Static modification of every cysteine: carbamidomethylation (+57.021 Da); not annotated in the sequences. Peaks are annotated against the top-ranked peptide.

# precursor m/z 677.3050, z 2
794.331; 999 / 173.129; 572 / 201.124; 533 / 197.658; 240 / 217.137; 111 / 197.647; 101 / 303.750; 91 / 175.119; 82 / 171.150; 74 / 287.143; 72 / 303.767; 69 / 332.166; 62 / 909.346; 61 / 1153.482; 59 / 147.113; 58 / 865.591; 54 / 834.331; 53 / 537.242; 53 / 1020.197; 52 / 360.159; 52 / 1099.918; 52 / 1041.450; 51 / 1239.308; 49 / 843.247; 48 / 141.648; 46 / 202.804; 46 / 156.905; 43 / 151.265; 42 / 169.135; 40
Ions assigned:
m/z 175.119: y1+
m/z 537.242: y4+
m/z 794.331: y6+
m/z 1153.482: y9+
m/z 201.124: b2+
m/z 332.166: b3+
m/z 173.129: a2+
m/z 360.159: internal-MID
First choice: SLMIDPCTTCR
Confidence in the match: 99%
Formula: C53H92N16O19S3; Calculated mass: 1352.5887 Da; Intensity explained: 62%; Cleavages seen: 5 of 10; From protein: von Willebrand factor (VWF, A0A9L0R734); Protein's organism: Equus caballus; Precursor neutral mass: 1352.595 Da

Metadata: The sample was taken from Equus caballus. Sample details: material: dental pulp of cheek tooth; extract: guanidine hydrochloride extract. The peptides result from digestion with trypsin. The instrument used was Q Exactive HF.